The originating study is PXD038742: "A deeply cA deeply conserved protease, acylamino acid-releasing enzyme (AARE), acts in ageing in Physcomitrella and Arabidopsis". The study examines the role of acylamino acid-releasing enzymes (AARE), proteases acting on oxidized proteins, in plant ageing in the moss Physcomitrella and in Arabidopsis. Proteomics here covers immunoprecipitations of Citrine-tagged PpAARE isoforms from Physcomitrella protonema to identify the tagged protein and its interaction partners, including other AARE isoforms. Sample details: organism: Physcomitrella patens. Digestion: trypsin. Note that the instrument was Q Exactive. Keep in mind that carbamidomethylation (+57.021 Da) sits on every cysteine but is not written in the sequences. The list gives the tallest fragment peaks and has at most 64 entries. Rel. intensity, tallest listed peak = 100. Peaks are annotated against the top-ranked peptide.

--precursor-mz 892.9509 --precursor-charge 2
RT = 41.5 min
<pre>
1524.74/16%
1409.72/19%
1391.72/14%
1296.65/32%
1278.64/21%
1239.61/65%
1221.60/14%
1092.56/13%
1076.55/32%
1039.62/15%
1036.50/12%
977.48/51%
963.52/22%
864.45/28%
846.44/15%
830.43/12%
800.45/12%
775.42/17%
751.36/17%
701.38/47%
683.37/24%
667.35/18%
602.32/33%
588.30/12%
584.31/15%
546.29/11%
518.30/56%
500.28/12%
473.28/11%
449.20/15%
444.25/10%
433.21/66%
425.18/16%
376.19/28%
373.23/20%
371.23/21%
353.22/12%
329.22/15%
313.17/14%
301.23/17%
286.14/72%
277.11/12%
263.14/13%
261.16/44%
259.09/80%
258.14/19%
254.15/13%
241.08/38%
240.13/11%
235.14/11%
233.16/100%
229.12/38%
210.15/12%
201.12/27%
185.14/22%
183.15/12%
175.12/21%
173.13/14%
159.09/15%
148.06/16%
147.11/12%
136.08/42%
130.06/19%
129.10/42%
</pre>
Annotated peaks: 148.06 = y1, 277.11 = y2, 775.42 = y7, 977.48 = y9, 1076.55 = y10, 1239.61 = y11, 1524.74 = y14, 261.16 = b2, 376.19 = b3, 433.21 = b4, 546.29 = b5, 1296.65 = b12, 1409.72 = b13, 259.09 = y2-H2O, 1221.60 = y11-H2O, 1278.64 = b12-H2O, 1391.72 = b13-H2O, 233.16 = a2, 518.30 = a5, 201.12 = int. LD-CO, 229.12 = int. LD, 235.14 = int. YV-CO, 263.14 = int. YV, 286.14 = int. LDG, 371.23 = int. GTIV, 449.20 = int. DGIY, 136.08 = imm(Y)
Potential peptides:
1. FLDGIYVSDKGTIVEE, probability 0.99
Modifications: none; Monoisotopic mass: 1783.8880 Da; Precursor error: -0.4 ppm; Bonds covered: 11 of 15; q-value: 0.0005